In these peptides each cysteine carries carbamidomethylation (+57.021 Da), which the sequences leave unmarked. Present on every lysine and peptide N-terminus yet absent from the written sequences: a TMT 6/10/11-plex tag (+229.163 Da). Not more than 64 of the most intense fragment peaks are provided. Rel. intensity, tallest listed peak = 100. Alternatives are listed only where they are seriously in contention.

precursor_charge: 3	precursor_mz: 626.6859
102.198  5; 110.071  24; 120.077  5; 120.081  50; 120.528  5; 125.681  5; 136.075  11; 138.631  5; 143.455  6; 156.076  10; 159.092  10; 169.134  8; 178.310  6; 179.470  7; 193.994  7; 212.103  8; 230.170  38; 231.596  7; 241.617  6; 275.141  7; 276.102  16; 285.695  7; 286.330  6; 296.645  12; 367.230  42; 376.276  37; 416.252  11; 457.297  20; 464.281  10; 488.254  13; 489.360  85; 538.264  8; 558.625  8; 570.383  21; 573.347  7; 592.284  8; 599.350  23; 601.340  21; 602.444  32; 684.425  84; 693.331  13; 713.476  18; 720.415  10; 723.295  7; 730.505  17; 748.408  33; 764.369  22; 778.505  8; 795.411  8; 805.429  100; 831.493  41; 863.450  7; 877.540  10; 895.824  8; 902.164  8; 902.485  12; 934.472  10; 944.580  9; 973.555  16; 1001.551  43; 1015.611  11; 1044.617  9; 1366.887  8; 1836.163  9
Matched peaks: y1 at 156.076; y5 at 592.284; y5++ at 296.645; y6 at 693.331; y7 at 764.369; y9 at 934.472; b3 at 457.297; b4 at 570.383; b5 at 684.425; b6 at 831.493; b7 at 944.580; b8 at 1015.611; H immonium at 110.071; F immonium at 120.081; tag ion at 230.170
Matches:
- GLGINFLAVATHELGH (99%)
Formula: C83[13C]4H137N22[15N]O23
Precursor error: -0.2 ppm
Intensity explained: 33%
Backbone bonds with an ion: 10 of 15
From protein: Matrilysin (MMP7, P55032)
Cleavage: one end was not made by the enzyme

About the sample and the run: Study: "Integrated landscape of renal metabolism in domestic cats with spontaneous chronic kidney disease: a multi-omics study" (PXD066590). Source species: Felis catus. Experimental condition: material: kidney medulla. The sample was digested using trypsin. Mass spectrometer: Orbitrap Fusion Lumos.